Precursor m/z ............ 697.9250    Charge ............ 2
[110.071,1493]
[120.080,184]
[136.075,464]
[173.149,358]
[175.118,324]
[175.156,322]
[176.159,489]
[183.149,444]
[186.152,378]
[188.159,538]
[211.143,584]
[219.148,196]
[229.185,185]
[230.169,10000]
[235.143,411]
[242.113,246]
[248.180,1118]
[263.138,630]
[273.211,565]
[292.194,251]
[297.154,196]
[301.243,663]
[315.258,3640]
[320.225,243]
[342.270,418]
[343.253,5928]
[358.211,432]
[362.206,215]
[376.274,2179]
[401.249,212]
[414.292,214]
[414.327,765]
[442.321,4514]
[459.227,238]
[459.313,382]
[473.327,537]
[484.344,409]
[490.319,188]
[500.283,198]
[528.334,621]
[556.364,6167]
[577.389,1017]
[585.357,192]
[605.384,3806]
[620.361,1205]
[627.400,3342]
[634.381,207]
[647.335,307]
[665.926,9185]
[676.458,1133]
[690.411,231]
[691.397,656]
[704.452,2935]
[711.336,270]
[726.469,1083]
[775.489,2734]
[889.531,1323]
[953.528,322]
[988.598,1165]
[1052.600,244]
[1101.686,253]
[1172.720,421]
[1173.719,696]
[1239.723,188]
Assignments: 136.075 (imm(Y)), 230.169 (whole tag), 315.258 (a1), 343.253 (b1), 362.206 (internal VYV), 376.274 (y1), 414.327 (a2), 442.321 (b2), 459.313 (y2-CH4SO), 556.364 (y3-CH4SO), 577.389 (a3), 605.384 (b3), 620.361 (y3), 627.400 (y4-CH4SO), 665.926 (precursor-CH4SO^2), 676.458 (a4), 691.397 (y4), 704.452 (b4), 726.469 (y5-CH4SO), 775.489 (b5), 889.531 (y6-CH4SO), 953.528 (y6), 988.598 (y7-CH4SO), 1052.600 (y7)
Best candidate: [TMT6plex]-IVYVAPM[Oxidation]K[TMT6plex]
Est. probability: 99%
Mods: a TMT 6/10/11-plex tag on the N-terminus, oxidation on M7 and a TMT 6/10/11-plex tag on K8; Chemical formula: C60[13C]8H113N11[15N]2O15S; Monoisotopic mass: 1393.8409 Da; Mass error: -3.9 ppm; Intensity explained: 80%; Bonds covered: 6 of 7; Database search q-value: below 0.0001; Species: Mus musculus

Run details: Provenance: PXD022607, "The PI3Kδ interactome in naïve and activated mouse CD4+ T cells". The sample under study is from Mus musculus. Enzymatic digestion was performed using trypsin. MS2 spectra: HCD, acquired on Q Exactive Plus.